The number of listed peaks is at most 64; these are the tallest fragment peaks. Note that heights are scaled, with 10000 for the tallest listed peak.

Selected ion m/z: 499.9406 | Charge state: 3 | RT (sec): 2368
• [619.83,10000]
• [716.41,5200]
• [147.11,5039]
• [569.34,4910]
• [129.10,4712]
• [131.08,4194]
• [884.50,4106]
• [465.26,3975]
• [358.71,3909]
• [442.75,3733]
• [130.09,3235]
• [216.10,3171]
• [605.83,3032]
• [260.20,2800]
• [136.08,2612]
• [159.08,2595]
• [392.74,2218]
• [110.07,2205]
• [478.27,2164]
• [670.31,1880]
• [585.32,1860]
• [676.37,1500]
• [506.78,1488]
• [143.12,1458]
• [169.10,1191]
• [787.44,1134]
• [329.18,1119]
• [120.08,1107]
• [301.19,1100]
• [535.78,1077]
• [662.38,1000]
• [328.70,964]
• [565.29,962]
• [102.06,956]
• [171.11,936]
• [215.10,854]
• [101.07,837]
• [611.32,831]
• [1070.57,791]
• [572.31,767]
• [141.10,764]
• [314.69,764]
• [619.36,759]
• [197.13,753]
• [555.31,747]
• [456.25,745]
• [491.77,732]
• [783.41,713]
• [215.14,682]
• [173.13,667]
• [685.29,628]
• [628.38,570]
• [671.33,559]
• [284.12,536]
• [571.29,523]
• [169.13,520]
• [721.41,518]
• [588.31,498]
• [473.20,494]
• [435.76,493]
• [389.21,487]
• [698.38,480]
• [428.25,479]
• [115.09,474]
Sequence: SAGLVDAPAPSAASRK [near certain]
Molecular formula: C63H108N20O22
Calculated monoisotopic mass: 1496.7947 Da
Bonds covered: 10 of 15
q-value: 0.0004
Species: Mus musculus
Observed mass: 1496.800 Da
Termini: one end was not made by the enzyme
Peak annotations: 129.10 [y1-18]; 130.09 [y1-17]; 131.08 [a2]; 141.10 [internal AP-28]; 143.12 [internal GL-28]; 147.11 [y1]; 159.08 [b2]; 169.10 [internal AP]; 171.11 [internal GL]; 215.10 [internal VD]; 216.10 [b3]; 284.12 [internal DAP]; 301.19 [a4]; 329.18 [b4]; 358.71 [y7^2]; 428.25 [b5]; 442.75 [y9^2]; 478.27 [y10^2]; 535.78 [y11^2]; 585.32 [y12^2]; 619.36 [y6]; 716.41 [y7]; 787.44 [y8]; 884.50 [y9]; 1070.57 [y11]

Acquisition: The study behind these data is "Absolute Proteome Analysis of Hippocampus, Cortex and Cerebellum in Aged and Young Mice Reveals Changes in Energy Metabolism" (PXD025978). The sample was sourced from Mus musculus. Sample conditions: strain: C57BL/10J; extract: SDS lysate, MED FASP LysC and trypsin digest. Digestion of the proteins employed trypsin. How were the spectra acquired? On Q Exactive HF, using HCD.